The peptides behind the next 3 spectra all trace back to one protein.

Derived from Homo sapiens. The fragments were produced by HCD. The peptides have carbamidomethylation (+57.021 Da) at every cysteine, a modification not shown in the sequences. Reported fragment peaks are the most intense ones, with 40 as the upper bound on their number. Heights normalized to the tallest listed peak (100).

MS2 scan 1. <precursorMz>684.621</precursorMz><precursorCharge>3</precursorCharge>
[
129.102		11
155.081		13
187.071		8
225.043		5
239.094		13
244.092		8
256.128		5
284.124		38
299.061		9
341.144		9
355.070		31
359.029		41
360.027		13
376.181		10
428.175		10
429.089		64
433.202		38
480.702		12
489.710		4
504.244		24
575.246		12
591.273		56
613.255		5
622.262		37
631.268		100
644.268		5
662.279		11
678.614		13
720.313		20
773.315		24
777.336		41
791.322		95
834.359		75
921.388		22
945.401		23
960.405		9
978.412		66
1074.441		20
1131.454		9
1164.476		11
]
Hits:
  KDMEASEPGEGSGGESAGGGDK: very high
Marked peaks:
[
129.102		11 (y1-H2O)
155.081		13 (internal PG)
187.071		8 (internal GE)
225.043		5 (none)
239.094		13 (none)
244.092		8 (b4-NH3++)
256.128		5 (none)
284.124		38 (internal EPG)
299.061		9 (none)
341.144		9 (internal PGEG)
355.070		31 (none)
359.029		41 (none)
360.027		13 (none)
376.181		10 (y4)
428.175		10 (internal PGEGS)
429.089		64 (none)
433.202		38 (y5)
480.702		12 (y12-H2O++)
489.710		4 (y12++)
504.244		24 (y6)
575.246		12 (b5)
591.273		56 (y7)
613.255		5 (none)
622.262		37 (y15-H2O++)
631.268		100 (y15++)
644.268		5 (b6-H2O)
662.279		11 (b6)
678.614		13 (parent-H2O+++)
720.313		20 (y8)
773.315		24 (b7-H2O)
777.336		41 (y9)
791.322		95 (b7)
834.359		75 (y10)
921.388		22 (y11)
945.401		23 (b9)
960.405		9 (y12-H2O)
978.412		66 (y12)
1074.441		20 (b10)
1131.454		9 (b11)
1164.476		11 (y14)
]

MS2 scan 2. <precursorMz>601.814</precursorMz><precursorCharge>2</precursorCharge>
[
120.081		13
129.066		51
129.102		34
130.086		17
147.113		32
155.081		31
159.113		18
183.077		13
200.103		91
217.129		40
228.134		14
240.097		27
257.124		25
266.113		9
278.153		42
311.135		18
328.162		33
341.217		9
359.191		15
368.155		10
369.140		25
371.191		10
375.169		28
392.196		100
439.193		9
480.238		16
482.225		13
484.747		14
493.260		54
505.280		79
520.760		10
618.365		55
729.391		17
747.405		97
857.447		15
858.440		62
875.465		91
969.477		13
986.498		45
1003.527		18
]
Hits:
  AGAQQELLNMK: very high
Marked peaks:
[
120.081		13 (none)
129.066		51 (b2)
129.102		34 (y1-H2O)
130.086		17 (y1-NH3)
147.113		32 (y1)
155.081		31 (none)
159.113		18 (none)
183.077		13 (none)
200.103		91 (b3)
217.129		40 (none)
228.134		14 (internal LN)
240.097		27 (none)
257.124		25 (internal QQ)
266.113		9 (none)
278.153		42 (y2)
311.135		18 (b4-NH3)
328.162		33 (b4)
341.217		9 (internal LLN)
359.191		15 (none)
368.155		10 (none)
369.140		25 (none)
371.191		10 (internal QEL)
375.169		28 (y3-NH3)
392.196		100 (y3)
439.193		9 (b5-NH3)
480.238		16 (none)
482.225		13 (none)
484.747		14 (none)
493.260		54 (y8-H2O++)
505.280		79 (y4)
520.760		10 (none)
618.365		55 (y5)
729.391		17 (y6-H2O)
747.405		97 (y6)
857.447		15 (y7-H2O)
858.440		62 (y7-NH3)
875.465		91 (y7)
969.477		13 (none)
986.498		45 (y8-NH3)
1003.527		18 (y8)
]

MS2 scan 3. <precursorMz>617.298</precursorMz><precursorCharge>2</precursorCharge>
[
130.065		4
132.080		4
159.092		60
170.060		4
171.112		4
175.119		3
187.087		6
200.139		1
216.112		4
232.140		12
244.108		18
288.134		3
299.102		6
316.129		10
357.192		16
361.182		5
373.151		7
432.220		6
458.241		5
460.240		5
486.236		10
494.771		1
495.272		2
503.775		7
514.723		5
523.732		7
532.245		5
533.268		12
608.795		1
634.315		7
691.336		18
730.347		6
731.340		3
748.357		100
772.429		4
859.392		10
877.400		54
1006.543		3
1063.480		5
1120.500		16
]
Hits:
  LGWEGGTTAEGR: very high
Marked peaks:
[
130.065		4 (none)
132.080		4 (none)
159.092		60 (immonium W)
170.060		4 (none)
171.112		4 (b2)
175.119		3 (y1)
187.087		6 (none)
200.139		1 (none)
216.112		4 (internal GW-CO)
232.140		12 (y2)
244.108		18 (internal GW)
288.134		3 (internal WE-CO)
299.102		6 (none)
316.129		10 (internal WE)
357.192		16 (b3)
361.182		5 (y3)
373.151		7 (internal GWE)
432.220		6 (y4)
458.241		5 (a4)
460.240		5 (none)
486.236		10 (b4)
494.771		1 (none)
495.272		2 (none)
503.775		7 (none)
514.723		5 (none)
523.732		7 (y10-NH3++)
532.245		5 (y10++)
533.268		12 (y5)
608.795		1 (none)
634.315		7 (y6)
691.336		18 (y7)
730.347		6 (y8-H2O)
731.340		3 (none)
748.357		100 (y8)
772.429		4 (none)
859.392		10 (y9-H2O)
877.400		54 (y9)
1006.543		3 (none)
1063.480		5 (y10)
1120.500		16 (y11)
]

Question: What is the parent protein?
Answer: Coiled-coil domain-containing protein 107 (CCDC107, Q8WV48).

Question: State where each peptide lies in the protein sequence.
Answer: AGAQQELLNMK (142-152), KDMEASEPGEGSGGESAGGGDK (167-188), LGWEGGTTAEGR (265-276).

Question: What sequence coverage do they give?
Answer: 16%, that is 45 of 283 residues.